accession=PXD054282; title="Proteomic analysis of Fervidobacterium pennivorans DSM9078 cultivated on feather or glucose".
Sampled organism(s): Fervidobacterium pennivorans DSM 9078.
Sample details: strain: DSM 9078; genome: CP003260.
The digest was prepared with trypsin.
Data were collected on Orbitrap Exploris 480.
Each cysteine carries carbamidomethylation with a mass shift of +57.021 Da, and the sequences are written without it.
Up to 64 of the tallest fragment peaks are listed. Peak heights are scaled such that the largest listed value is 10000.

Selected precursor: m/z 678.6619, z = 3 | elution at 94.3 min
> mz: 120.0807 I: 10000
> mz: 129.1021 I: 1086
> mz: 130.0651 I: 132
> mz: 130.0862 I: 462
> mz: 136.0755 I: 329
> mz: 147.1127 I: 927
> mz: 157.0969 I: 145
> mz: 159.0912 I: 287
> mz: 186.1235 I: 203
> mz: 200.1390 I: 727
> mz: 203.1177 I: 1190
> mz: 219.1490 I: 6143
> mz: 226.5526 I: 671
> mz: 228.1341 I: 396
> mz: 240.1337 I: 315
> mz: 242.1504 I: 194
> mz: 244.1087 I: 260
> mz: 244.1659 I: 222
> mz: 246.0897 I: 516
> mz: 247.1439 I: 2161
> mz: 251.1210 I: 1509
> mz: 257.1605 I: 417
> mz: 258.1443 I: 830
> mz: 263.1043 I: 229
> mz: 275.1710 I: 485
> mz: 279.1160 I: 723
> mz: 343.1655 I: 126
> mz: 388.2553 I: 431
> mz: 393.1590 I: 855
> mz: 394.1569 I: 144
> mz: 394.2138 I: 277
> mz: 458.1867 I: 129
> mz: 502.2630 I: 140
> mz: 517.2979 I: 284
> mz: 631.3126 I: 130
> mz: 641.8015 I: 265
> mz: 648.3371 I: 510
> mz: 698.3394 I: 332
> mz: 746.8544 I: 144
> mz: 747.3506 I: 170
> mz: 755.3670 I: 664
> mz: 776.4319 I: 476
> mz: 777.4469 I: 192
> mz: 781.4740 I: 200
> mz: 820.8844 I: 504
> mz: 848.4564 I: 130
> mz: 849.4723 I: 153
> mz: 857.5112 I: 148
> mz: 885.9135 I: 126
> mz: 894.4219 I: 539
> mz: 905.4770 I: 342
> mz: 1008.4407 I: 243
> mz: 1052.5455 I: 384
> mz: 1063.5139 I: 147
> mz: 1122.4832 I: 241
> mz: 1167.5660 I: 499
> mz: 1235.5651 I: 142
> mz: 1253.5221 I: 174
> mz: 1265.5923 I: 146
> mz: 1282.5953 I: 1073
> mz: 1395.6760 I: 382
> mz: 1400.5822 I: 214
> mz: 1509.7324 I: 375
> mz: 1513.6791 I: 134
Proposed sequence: FVFMNLDDFEKMEIQK
Reliability: near certain
Monoisotopic mass: 2032.9638 Da; Explained intensity: 85%; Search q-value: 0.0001; From protein: Valine--tRNA ligase (valS, H9UBI1); Order not shown by the fragments: F1-V2
Labelled peaks: y1+ at 147.11; y2+ at 275.17; y3+ at 388.26; y4+ at 517.30; y5+ at 648.34; y6+ at 776.43; y7+ at 905.48; y8+ at 1052.55; y9+ at 1167.57; y10+ at 1282.60; y10++ at 641.80; y11+ at 1395.68; y11++ at 698.34; y12+ at 1509.73; y12++ at 755.37; y13++ at 820.88; y14++ at 894.42; b2+ at 247.14; b3+ at 394.21; y1-H2O+ at 129.10; y1-NH3+ at 130.09; y2-H2O+ at 257.16; y2-NH3+ at 258.14; y5-NH3+ at 631.31; y12-NH3++ at 746.85; y14-NH3++ at 885.91; a2+ at 219.15; int. NL-CO at 200.14; int. NL at 228.13; int. IQ at 242.15; int. MN at 246.09; int. FM-CO at 251.12; int. DF at 263.10; int. FM at 279.12; int. FMN at 393.16; int. NLDD at 458.19; Imm-F at 120.08; y12-NH3++ isotope at 747.35